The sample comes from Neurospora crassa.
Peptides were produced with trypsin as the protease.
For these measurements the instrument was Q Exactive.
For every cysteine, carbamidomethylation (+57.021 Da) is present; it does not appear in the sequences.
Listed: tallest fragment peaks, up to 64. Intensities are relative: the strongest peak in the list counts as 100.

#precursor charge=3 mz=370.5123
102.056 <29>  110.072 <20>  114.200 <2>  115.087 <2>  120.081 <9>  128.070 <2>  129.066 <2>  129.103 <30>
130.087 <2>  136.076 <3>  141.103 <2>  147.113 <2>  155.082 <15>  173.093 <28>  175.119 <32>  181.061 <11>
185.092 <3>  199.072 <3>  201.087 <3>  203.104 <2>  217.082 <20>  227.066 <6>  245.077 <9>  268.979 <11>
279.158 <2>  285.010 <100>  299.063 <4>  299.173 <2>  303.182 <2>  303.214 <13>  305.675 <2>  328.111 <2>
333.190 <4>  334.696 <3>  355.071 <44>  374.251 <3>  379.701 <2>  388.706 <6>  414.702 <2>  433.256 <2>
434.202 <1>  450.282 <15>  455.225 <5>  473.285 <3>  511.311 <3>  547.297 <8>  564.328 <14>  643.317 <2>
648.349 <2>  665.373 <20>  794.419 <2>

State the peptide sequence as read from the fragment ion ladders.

The precursor ion (m/z 370.5123, charge 3+) has a neutral mass of 1108.515 Da.

y-ion ladder, read starting at the C-terminus, from H2O plus a proton (19.018):
y1 175.119: +156.101 = R
y2 303.214: +128.095 = K
y3 450.282: +147.068 = F
y4 564.328: +114.046 = N
y5 665.373: +101.045 = T
y6 794.419: +129.046 = E
MH+ minus the last y ion: 315.10 = maybe E + W; order not shown

Reading, N- to C-terminus: [315.10]ETNFKR (unresolved stretches are given as masses).

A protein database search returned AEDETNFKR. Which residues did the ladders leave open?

315.10 Da is AED, whose residues add up to 315.107.
The whole peptide comes to 1108.515 Da, against 1108.515 measured.

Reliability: 99%
Peak assignments: 102.056 -> imm(E), 120.081 -> imm(F), 173.093 -> a2, 175.119 -> y1, 201.087 -> b2, 303.214 -> y2, 333.190 -> y5 2+, 388.706 -> y6-H2O 2+, 433.256 -> y3-NH3, 450.282 -> y3, 455.225 -> y7 2+, 547.297 -> y4-NH3, 564.328 -> y4, 648.349 -> y5-NH3, 665.373 -> y5, 794.419 -> y6